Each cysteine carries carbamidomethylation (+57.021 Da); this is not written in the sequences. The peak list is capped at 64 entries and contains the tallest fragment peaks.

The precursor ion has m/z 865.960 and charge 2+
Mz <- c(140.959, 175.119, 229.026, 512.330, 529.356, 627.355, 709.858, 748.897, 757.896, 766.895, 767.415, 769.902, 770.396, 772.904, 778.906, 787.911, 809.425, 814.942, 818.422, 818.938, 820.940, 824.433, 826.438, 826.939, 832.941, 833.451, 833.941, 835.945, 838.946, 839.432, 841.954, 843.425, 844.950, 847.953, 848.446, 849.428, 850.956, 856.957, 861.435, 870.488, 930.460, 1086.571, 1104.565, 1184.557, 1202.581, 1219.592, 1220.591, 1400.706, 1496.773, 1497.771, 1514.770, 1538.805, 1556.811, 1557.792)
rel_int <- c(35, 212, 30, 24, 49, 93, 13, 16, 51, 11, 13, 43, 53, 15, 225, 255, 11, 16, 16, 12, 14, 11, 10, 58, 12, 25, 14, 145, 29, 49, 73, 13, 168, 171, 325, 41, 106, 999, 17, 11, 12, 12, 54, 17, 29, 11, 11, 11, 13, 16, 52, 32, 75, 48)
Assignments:
- y1 +R, 175.119
- y8, 861.435
- y10 +SR, 1104.565
- y11 +D, 1219.592
- b5, 512.330
- b6 +D, 627.355
- b8 +SR, 870.488
- b14, 1400.706
- b15 +R, 1556.811
- b15(2+), 778.906
- y8-H2O, 843.425
- y11-NH3, 1202.581
- b15-H2O, 1538.805
- b15-H2O(2+), 769.902
- b15-NH3(2+), 770.396
- precursor-H2O(2+), 856.957
- y11 isotope, 1220.591
Likeliest peptide: KLGGRDSRSGSPMARR
Estimated probability: 0.90
Modifications: none; Matched intensity: 49%; Bonds covered: 5 of 15; Source protein: Myelin basic protein (MBP, P02686); Stretches of unproven order: K1-R5, S7-R8, S9-A14

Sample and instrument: Taxon: Homo sapiens. Conditions of this sample: material: frontal cortex; clinical group: Alzheimer's disease. Enzyme used for proteolysis: Lys-N. These are HCD spectra acquired on Orbitrap Eclipse.